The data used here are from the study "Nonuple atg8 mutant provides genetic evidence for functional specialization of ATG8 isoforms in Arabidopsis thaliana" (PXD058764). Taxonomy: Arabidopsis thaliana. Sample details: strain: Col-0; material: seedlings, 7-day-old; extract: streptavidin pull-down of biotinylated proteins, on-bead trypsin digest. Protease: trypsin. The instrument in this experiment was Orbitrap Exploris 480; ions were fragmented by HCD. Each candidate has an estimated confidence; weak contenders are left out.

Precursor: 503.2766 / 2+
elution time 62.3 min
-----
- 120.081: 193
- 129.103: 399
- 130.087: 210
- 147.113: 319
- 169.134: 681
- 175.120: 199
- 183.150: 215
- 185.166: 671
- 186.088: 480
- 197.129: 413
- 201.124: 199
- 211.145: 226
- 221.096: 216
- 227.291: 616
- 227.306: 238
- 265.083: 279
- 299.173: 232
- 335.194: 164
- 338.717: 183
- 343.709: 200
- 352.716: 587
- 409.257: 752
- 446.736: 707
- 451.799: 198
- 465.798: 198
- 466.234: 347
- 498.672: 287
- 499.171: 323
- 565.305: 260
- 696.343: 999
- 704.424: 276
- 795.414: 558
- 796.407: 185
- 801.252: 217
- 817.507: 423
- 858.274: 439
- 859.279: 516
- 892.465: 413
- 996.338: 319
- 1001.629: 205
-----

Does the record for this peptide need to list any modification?
No, none.

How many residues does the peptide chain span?
9 amino acid residues.

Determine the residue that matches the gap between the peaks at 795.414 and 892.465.
Gap of 97.051 observed, consistent with residue mass 97.053 for proline (P).

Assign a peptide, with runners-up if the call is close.
LPVMVMSTK
Reliability: 99%

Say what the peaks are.
- 129.103: y1-H2O
- 130.087: y1-NH3
- 147.113: y1
- 183.150: a2
- 211.145: b2
- 335.194: y3
- 446.736: y8 2+
- 466.234: y4
- 565.305: y5
- 696.343: y6
- 795.414: y7
- 892.465: y8

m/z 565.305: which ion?
m/z: 565.305 | Ion: y5 | Description: the last 5 residues (VMSTK), charge 1+